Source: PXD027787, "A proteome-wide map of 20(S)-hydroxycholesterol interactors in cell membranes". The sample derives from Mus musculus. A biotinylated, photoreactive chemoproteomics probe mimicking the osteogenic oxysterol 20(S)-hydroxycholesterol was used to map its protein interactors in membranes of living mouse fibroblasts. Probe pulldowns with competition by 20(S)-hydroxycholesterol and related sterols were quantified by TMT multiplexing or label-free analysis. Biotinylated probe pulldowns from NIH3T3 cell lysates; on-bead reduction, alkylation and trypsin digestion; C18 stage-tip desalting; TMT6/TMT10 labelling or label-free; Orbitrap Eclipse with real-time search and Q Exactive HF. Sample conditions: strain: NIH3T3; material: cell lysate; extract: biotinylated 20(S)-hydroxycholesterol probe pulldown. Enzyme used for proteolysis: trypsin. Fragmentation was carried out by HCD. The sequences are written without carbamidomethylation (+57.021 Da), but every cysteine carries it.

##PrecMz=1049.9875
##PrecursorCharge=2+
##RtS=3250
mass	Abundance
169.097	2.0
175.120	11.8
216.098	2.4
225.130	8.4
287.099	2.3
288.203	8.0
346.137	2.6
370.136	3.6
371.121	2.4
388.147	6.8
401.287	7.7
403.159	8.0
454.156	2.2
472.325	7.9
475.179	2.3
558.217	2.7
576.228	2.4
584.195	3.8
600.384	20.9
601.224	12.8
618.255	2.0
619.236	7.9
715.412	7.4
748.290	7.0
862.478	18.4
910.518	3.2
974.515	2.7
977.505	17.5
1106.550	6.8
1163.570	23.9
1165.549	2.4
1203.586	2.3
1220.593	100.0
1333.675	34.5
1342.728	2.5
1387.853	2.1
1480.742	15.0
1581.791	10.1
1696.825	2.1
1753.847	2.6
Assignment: (+43.01)-STNGDTFLGGEDFDQALLR
Reliability: moderate
Other contenders: none
Observed mass: 2097.960 Da
Peak annotations: 175.120 y1, 288.203 y2, 401.287 y3, 472.325 y4, 600.384 y5, 715.412 y6, 862.478 y7, 977.505 y8, 1106.550 y9, 1163.570 y10, 1220.593 y11, 1333.675 y12, 1480.742 y13, 1581.791 y14, 1696.825 y15, 1753.847 y16, 346.137 b3, 403.159 b4, 619.236 b6, 601.224 b6-H2O, 748.290 b7-H2O, 216.098 TN internal, 287.099 NGD internal, 388.147 TNGD internal